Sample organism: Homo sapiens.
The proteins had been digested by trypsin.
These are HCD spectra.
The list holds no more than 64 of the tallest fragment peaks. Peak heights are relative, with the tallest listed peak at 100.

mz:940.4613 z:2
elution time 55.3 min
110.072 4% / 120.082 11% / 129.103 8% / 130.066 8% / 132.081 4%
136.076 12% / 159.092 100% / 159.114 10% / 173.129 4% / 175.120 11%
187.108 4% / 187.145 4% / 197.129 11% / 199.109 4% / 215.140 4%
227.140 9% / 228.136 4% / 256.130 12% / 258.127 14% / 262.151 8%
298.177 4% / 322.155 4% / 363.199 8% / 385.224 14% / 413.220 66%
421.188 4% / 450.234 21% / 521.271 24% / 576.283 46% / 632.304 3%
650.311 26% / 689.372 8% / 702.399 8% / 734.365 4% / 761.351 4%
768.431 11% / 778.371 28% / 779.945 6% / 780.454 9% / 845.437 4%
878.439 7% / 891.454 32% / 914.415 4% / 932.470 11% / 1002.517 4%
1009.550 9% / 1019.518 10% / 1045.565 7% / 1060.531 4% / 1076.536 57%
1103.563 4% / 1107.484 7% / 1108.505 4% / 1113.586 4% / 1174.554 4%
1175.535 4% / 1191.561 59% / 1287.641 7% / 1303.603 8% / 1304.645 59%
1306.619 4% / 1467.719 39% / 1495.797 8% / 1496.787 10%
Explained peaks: 136.076 is Y immonium, 159.092 is W immonium, 175.120 is y1, 227.140 is b2, 258.127 is int AW, 262.151 is y2, 363.199 is y3, 385.224 is a3, 413.220 is b3, 421.188 is int AWY, 450.234 is y4, 521.271 is y5, 576.283 is b4, 632.304 is y6-H2O, 650.311 is y6, 689.372 is b5, 734.365 is y13++, 761.351 is y7-NH3, 778.371 is y7, 891.454 is y8, 1019.518 is y9, 1076.536 is y10, 1174.554 is y11-NH3, 1191.561 is y11, 1287.641 is y12-NH3, 1304.645 is y12, 1467.719 is y13
Best match: [Acetyl]-LAWYLDGQLQEASTSR - almost certain, 99%
PTMs: acetylation on the N-terminus
Molecular formula: C83H126N22O28
Calculated monoisotopic mass: 1878.9112 Da
Share of listed intensity explained: 74%
Bonds covered: 14 of 15
Protein match: Transmembrane protein 25 (TMEM25, Q86YD3)
Taxon: Homo sapiens
Observed mass: 1878.908 Da
Residues the ladder does not order: L1-A2